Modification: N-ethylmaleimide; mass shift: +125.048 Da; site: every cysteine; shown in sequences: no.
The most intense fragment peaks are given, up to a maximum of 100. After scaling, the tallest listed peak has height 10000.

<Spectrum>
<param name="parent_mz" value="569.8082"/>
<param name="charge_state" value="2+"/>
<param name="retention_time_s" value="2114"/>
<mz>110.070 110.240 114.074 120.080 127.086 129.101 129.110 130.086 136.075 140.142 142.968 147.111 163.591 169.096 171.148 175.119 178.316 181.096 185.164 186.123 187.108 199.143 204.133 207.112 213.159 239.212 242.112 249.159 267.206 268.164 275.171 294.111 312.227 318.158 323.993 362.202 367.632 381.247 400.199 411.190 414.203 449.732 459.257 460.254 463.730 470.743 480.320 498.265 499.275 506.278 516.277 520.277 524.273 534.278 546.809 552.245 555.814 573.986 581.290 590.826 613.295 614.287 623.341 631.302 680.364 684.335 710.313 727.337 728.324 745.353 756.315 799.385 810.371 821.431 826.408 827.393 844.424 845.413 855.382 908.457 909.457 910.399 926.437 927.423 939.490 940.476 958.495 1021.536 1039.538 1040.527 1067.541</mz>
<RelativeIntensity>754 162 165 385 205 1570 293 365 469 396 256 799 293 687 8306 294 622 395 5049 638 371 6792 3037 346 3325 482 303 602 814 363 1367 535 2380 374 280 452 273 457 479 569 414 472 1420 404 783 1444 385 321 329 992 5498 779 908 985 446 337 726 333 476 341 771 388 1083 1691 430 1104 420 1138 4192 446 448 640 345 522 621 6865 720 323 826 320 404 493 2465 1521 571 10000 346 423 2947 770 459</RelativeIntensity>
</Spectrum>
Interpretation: VVLVN(-17.03)DGPSAGK, 75%; something unlisted, 25%
Neutral mass: 1137.602 Da
Assigned peaks: y1 (147.11), y2 (204.13), y3 (275.17), y4 (362.20), y5 (459.26), y6 (516.28), y7 (631.30), y8 (728.32), y9 (827.39), y9 2+ (414.20), y10 (940.48), y10 2+ (470.74), y11 (1039.54), y11 2+ (520.28), b2 (199.14), b3 (312.23), b6 (623.34), b7 (680.36), y1-H2O (129.10), y1-NH3 (130.09), y2-H2O (186.12), y2-NH3 (187.11), y6-H2O (498.27), y7-H2O (613.30), y7-NH3 (614.29), y8-H2O (710.31), y9-NH3 (810.37), y11-H2O (1021.54), a2 (171.15), VL-CO internal (185.16), VL internal (213.16), GPS internal (242.11)

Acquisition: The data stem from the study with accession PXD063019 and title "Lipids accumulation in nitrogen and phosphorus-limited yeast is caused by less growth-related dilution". Species in the dataset: Yarrowia lipolytica and Rhodotorula toruloides. Recorded for this sample: strain: IFO0880; material: cells; method: label-free data-dependent acquisition, Orbitrap Fusion Lumos. The proteins were cleaved with trypsin. Fragmentation method: HCD.